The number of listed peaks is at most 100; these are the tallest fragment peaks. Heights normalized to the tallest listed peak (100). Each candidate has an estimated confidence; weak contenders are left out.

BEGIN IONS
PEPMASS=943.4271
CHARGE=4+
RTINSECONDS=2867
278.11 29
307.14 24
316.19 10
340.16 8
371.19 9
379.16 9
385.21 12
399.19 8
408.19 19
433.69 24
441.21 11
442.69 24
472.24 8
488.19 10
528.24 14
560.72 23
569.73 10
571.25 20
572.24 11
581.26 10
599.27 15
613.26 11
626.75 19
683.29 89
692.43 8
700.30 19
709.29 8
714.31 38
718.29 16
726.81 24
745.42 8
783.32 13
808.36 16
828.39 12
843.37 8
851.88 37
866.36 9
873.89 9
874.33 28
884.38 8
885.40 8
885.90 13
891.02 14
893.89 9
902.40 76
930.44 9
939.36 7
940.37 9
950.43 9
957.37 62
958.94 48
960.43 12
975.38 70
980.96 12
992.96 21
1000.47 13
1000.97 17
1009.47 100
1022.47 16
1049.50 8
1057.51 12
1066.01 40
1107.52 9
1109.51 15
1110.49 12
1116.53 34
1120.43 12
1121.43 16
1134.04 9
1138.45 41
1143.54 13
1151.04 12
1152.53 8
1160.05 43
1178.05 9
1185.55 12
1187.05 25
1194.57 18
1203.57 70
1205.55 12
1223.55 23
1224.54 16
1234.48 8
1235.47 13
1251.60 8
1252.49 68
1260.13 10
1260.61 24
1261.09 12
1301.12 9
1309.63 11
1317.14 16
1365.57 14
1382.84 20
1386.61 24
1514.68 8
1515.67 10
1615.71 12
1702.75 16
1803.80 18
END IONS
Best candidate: TPQNSADC[+57.0215]TYNLSSTLTLTSTQYNSH[+57.0215]KEYTC[+57.0215]K 0.55; PTQNSADC[+57.0215]TYNLSSTLTLTSTQYNSH[+57.0215]KEYTC[+57.0215]K 0.10; TPQNSADC[+57.0215]TYNLSSTLTLTSTQYNSHK[+57.0215]EYTC[+57.0215]K 0.05
Observed mass: 3769.679 Da
Ions assigned, assuming the first: 278.11 internal YN, 307.14 y2+, 316.19 internal TLT, 340.16 internal PQN, 379.16 internal TYN, 408.19 y3+, 441.21 b4+, 528.24 b5+, 571.25 y4+, 599.27 b6+, 613.26 internal PQNSAD, 700.30 y5+, 714.31 b7+, 808.36 y12++, 828.39 y6+, 843.37 y13-NH3++, 851.88 y13++, 874.33 b8+, 893.89 y14-NH3++, 902.40 y14++, 950.43 y15-NH3++, 957.37 b9-H2O+, 958.94 y15++, 975.38 b9+, 1000.47 y16-H2O++, 1000.97 y16-NH3++, 1009.47 y16++, 1022.47 y7+, 1057.51 y17-NH3++, 1066.01 y17++, 1107.52 y18-H2O++, 1109.51 y8+, 1116.53 y18++, 1120.43 b10-H2O+, 1121.43 b10-NH3+, 1138.45 b10+, 1151.04 y19-H2O++, 1160.05 y19++, 1194.57 y20-H2O++, 1203.57 y20++, 1205.55 y9-H2O+, 1223.55 y9+, 1234.48 b11-H2O+, 1235.47 b11-NH3+, 1251.60 y21-NH3++, 1252.49 b11+, 1317.14 y22++, 1365.57 b12+, 1386.61 y10+, 1514.68 y11+, 1515.67 y11+ M+1, 1615.71 y12+, 1702.75 y13+, 1803.80 y14+

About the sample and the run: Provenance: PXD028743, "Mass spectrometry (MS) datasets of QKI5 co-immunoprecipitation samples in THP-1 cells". The sample analysed here came from Homo sapiens. The sample: strain: THP-1; material: nuclear lysate; treatment: anti-QKI5 immunoprecipitation. Digestion: trypsin. Recorded with HCD fragmentation (instrument: Q Exactive).